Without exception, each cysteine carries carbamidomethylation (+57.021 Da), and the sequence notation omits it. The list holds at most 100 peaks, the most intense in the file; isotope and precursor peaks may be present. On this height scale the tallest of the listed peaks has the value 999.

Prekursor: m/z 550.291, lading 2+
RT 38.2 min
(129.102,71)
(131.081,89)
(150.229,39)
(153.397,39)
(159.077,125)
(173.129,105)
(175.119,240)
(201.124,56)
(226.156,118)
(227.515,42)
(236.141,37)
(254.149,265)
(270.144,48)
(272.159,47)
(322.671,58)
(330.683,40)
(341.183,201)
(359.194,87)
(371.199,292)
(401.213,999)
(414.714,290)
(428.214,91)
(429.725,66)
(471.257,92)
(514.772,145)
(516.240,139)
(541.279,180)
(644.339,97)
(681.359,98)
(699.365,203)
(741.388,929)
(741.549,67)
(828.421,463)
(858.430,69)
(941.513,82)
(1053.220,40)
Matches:
#1 ASLSPKDPER	confident
Formula: C46H78N14O17 | Calculated monoisotopic mass: 1098.5669 Da | Cleavages seen: 8 of 9 | Taxon: Saccharomyces cerevisiae | Specificity: one end was not made by the enzyme | Stretches of unproven order: P8-E9
Interpreted peaks: 131.08 = a2, 159.08 = b2, 173.13 = internal-SL-CO, 175.12 = y1, 201.12 = internal-SL, 226.16 = internal-PK, 254.15 = b3-H2O, 272.16 = b3, 322.67 = y5²⁺, 341.18 = b4-H2O, 359.19 = b4, 371.20 = y6²⁺, 401.21 = y3, 414.71 = y7²⁺, 428.21 = internal-SPKD, 471.26 = y8²⁺, 514.77 = y9²⁺, 516.24 = y4, 541.28 = precursor-H2O²⁺, 644.34 = y5, 681.36 = b7-H2O, 699.37 = b7, 741.39 = y6, 828.42 = y7, 941.51 = y8

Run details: Species sampled: Saccharomyces cerevisiae. Sample details: material: mitochondria. Digestion: trypsin. Data acquired on Orbitrap Exploris 480.